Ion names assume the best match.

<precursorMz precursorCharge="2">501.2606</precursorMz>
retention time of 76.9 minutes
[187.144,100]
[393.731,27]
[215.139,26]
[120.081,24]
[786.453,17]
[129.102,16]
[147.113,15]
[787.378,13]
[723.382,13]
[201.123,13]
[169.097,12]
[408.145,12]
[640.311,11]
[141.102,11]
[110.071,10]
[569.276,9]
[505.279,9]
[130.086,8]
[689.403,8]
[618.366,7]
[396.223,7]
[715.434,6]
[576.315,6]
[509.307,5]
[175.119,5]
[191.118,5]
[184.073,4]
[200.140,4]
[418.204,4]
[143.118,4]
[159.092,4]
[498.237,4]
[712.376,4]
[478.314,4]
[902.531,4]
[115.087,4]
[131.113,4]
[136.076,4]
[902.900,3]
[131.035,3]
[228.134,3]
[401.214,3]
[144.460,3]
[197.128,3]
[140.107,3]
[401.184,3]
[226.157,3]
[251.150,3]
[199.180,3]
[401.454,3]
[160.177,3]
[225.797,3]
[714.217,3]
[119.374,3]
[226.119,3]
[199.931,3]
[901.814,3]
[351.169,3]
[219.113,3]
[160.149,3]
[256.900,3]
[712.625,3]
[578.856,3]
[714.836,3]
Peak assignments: {"y1": 147.113, "y3": 351.169, "y4": 498.237, "y5": 569.276, "y6": 640.311, "y7": 787.378, "b2": 215.139, "y1-H2O": 129.102, "y1-NH3": 130.086, "y5-CH4SO": 505.279, "y6-CH4SO": 576.315, "y7-CH4SO": 723.382, "b2-H2O": 197.128, "a2": 187.144, "FA-CO internal": 191.118, "FA internal": 219.113, "imm(F)": 120.081}
Top hit: TLFAAFM(ox)GK
Probability: 99%
Modifications: oxidation on M7
Calculated monoisotopic mass: 1000.5052 Da
Precursor error: +1.5 ppm
Explained intensity: 51%
Backbone bonds with an ion: 6 of 8
Organism: Phaffia rhodozyma

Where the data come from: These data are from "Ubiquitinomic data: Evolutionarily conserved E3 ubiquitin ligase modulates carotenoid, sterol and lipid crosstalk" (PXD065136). Sample species: Phaffia rhodozyma. Enzymatic digestion was performed using trypsin. The spectra come from Q Exactive HF-X, and fragmentation was by HCD.